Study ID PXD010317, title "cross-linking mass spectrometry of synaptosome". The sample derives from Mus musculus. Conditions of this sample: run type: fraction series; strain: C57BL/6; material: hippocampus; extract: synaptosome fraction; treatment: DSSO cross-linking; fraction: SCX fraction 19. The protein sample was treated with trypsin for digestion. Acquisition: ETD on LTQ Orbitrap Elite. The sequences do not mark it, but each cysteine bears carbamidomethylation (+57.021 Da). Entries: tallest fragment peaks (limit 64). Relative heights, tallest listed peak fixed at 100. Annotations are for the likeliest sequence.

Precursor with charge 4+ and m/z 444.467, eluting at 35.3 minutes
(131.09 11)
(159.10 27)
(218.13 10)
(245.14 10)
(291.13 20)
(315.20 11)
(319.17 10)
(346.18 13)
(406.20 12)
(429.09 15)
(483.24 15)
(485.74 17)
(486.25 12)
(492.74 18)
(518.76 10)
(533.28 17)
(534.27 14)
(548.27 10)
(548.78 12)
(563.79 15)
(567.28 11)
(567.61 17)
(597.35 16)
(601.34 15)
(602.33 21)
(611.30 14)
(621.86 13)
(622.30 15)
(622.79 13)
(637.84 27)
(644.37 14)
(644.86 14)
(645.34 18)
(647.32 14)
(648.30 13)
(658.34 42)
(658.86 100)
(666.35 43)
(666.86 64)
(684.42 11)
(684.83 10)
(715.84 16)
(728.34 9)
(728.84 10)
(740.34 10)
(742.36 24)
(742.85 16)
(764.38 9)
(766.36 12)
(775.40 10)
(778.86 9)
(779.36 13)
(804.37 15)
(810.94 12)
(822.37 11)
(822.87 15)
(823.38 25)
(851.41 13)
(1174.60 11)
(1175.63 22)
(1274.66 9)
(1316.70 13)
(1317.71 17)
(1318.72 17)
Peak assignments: z1 (131.09); z2 (245.14); z3 (346.18); z4 (483.24); z5 (611.30); z6 (740.34); z9(2+) (548.78); z10(2+) (622.30); c4 (533.28); c8(2+) (518.76); c10(2+) (647.32); c11(2+) (715.84); c12(2+) (766.36); c13(2+) (823.38)
Possible identities:
- LICEM(ox)KVEEQHTNK: 0.99
Modifications: oxidation on M5
Elemental formula: C73H123N21O26S2
Monoisotopic mass: 1773.8390 Da
Cleavages seen: 8 of 13
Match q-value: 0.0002
Species: Mus musculus
Neutral mass: 1773.839 Da
Order taken from the database: L1-E4, K6-E8